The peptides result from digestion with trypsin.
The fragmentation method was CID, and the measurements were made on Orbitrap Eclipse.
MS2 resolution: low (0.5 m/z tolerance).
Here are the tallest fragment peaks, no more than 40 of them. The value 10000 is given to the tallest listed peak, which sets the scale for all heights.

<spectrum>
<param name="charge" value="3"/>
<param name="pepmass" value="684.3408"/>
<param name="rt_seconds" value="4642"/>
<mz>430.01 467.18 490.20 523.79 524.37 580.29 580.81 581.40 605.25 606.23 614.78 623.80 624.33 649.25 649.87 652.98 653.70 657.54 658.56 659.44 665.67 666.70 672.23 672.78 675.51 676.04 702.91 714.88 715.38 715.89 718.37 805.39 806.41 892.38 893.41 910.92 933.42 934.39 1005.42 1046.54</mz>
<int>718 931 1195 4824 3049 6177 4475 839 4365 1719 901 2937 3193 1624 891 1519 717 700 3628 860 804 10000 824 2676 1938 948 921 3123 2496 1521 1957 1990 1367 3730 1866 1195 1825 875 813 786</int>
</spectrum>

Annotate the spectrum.
  490.20 y4
  605.25 y5
  718.37 y6
  805.39 y7
  892.38 y8
  1005.42 y9
  933.42 b6
  1046.54 b7
  523.79 b7(2+)
  580.29 b8(2+)
  623.80 b9(2+)
  910.92 b14(2+)
  614.78 b9-H2O(2+)
  658.56 b10-H2O(2+)
  714.88 b11-H2O(2+)
  606.23 y5 isotope
  893.41 y8 isotope
  934.39 b6 isotope

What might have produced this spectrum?
[+304.2071]-SEPDAELLSSLDEEGR
Probability correct: 99%

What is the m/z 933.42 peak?
That peak, m/z 933.42, is b6: the first 6 residues (SEPDAE), charge 1+.